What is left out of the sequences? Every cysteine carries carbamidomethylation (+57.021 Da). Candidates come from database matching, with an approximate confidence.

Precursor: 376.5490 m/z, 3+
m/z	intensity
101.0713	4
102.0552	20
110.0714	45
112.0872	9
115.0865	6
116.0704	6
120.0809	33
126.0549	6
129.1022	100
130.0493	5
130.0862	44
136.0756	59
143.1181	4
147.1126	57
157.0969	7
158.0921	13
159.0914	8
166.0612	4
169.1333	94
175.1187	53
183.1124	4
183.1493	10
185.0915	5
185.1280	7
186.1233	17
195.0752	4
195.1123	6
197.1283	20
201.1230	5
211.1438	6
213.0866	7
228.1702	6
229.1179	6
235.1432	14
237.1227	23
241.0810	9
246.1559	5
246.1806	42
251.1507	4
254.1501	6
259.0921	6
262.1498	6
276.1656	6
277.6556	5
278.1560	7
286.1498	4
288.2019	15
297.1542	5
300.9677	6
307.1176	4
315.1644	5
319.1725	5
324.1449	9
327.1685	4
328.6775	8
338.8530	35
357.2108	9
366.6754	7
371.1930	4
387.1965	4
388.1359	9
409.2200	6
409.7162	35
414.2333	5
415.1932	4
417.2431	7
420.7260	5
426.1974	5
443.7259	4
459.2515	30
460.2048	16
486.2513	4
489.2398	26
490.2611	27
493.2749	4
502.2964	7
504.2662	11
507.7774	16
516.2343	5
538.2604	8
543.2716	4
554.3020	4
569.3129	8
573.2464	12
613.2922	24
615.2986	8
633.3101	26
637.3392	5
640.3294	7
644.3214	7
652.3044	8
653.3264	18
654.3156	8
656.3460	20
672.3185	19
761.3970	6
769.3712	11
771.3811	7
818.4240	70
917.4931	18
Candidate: LPVGKEEEVK [confident]
Modified residues: none; Elemental formula: C50H86N12O17; Calculated mass: 1126.6234 Da; Mass error: +1.6 ppm; Bond coverage: 8 of 9; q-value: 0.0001; Precursor neutral mass: 1126.625 Da; Stretches of unproven order: none
Peak assignments:
129.1022	y1-H2O
818.4240	y7
147.1126	y1
130.0862	y1-NH3
246.1806	y2
338.8530	y9(3+)
409.7162	y7(2+)
459.2515	y8(2+)
633.3101	y5
102.0552	E immonium
917.4931	y8
507.7774	y9(2+)
504.2662	y4
183.1493	a2
388.1359	EEE internal
357.2108	y3-H2O
615.2986	y5-H2O
640.3294	PVGKEE internal
211.1438	b2
254.1501	PVG internal
228.1702	y2-H2O
761.3970	y6
315.1644	GKE internal
414.2333	VGKE internal
297.1542	GKE-H2O internal
486.2513	y4-H2O

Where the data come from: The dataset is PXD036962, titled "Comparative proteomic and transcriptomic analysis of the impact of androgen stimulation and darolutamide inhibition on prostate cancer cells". This one is from Homo sapiens. Sample details: strain: VCaP; material: prostate cancer cell line. Enzyme: trypsin. The instrument was Q Exactive Plus, and the fragmentation method was HCD.